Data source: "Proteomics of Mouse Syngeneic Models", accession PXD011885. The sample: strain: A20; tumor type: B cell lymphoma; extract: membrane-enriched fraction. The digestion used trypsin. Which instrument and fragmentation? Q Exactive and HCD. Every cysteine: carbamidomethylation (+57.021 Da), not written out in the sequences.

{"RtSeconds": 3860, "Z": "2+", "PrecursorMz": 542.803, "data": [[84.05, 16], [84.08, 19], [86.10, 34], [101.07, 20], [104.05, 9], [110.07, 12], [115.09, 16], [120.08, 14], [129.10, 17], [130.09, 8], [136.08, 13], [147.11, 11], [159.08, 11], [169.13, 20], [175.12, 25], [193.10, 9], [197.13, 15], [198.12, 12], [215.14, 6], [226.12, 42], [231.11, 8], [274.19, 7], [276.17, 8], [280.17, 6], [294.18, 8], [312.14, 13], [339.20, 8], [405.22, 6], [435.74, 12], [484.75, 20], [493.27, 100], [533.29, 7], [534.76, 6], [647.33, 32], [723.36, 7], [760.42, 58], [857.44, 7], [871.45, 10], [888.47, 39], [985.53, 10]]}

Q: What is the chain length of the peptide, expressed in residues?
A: Peptide length = 9 residues.

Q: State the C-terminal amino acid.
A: Residue: arginine (R).

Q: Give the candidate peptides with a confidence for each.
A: VPQLNQMVR (near certain)

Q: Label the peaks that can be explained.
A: 84.05 immonium Q-NH3, 86.10 immonium L/I, 101.07 immonium Q, 104.05 immonium M, 169.13 a2, 175.12 y1, 197.13 b2, 198.12 internal PQ-CO, 226.12 internal PQ, 274.19 y2, 339.20 internal PQL, 484.75 y8-NH3++, 493.27 y8++, 533.29 y4, 647.33 y5, 760.42 y6, 871.45 y7-NH3, 888.47 y7, 985.53 y8

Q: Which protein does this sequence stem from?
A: Transferrin receptor protein 1 (Tfrc, Q62351), residues 583 to 591.

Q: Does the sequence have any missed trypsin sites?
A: The peptide contains none.

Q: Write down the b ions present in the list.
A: b2.